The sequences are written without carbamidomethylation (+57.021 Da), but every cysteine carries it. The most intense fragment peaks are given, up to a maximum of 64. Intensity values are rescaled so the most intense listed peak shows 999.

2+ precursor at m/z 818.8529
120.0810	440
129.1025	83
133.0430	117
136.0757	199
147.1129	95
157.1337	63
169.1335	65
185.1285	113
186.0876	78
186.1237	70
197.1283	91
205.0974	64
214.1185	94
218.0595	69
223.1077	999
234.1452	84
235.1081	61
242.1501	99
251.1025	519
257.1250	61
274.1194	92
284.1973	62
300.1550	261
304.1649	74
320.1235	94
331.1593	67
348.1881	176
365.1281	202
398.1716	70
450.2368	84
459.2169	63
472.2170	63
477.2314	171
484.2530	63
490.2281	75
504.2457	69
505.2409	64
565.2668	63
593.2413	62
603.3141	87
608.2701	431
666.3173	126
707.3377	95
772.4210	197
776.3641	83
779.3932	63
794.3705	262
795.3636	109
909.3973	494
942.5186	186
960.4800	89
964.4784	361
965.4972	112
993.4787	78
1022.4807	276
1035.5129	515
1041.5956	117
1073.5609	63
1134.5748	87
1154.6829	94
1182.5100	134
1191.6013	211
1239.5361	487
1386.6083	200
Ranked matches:
#1 SYFGCLDSVMENSK (0.99)
Mods: only the fixed ones; Precursor mass error: +0.2 ppm; Matched intensity: 58%; Protein match: Talin-1 (TLN1, Q9Y490); Position in protein: 1388-1401; Observed mass: 1635.691 Da; Order not fixed by the main ion series: S1-Y2
Peak assignments:
120.0810	440 = immonium F
129.1025	83 = y(1)-H2O
133.0430	117 = immonium C(cam)
136.0757	199 = immonium Y
147.1129	95 = y(1)
157.1337	63 = unknown
169.1335	65 = unknown
185.1285	113 = unknown
186.0876	78 = unknown
186.1237	70 = unknown
197.1283	91 = unknown
205.0974	64 = int FG
214.1185	94 = unknown
218.0595	69 = int GC
223.1077	999 = a(2)
234.1452	84 = y(2)
235.1081	61 = unknown
242.1501	99 = unknown
251.1025	519 = b(2)
257.1250	61 = unknown
274.1194	92 = int CL
284.1973	62 = unknown
300.1550	261 = unknown
304.1649	74 = unknown
320.1235	94 = unknown
331.1593	67 = y(3)-NH3
348.1881	176 = y(3)
365.1281	202 = int FGC
398.1716	70 = b(3)
450.2368	84 = unknown
459.2169	63 = y(4)-H2O
472.2170	63 = unknown
477.2314	171 = y(4)
484.2530	63 = unknown
490.2281	75 = unknown
504.2457	69 = unknown
505.2409	64 = unknown
565.2668	63 = unknown
593.2413	62 = unknown
603.3141	87 = unknown
608.2701	431 = y(5)
666.3173	126 = unknown
707.3377	95 = y(6)
772.4210	197 = unknown
776.3641	83 = y(7)-H2O
779.3932	63 = unknown
794.3705	262 = y(7)
795.3636	109 = unknown
909.3973	494 = y(8)
942.5186	186 = unknown
960.4800	89 = unknown
964.4784	361 = unknown
965.4972	112 = unknown
993.4787	78 = unknown
1022.4807	276 = y(9)
1035.5129	515 = unknown
1041.5956	117 = unknown
1073.5609	63 = unknown
1134.5748	87 = unknown
1154.6829	94 = unknown
1182.5100	134 = y(10)
1191.6013	211 = unknown
1239.5361	487 = y(11)
1386.6083	200 = y(12)

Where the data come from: Organism: Homo sapiens. Conditions of this sample: material: peripheral blood mononuclear cell nuclear extract; treatment: none (nuclear proteome); extract: nuclear extract, FASP digest; method: label-free, UPS2 spike-in. The peptide ions were fragmented by HCD.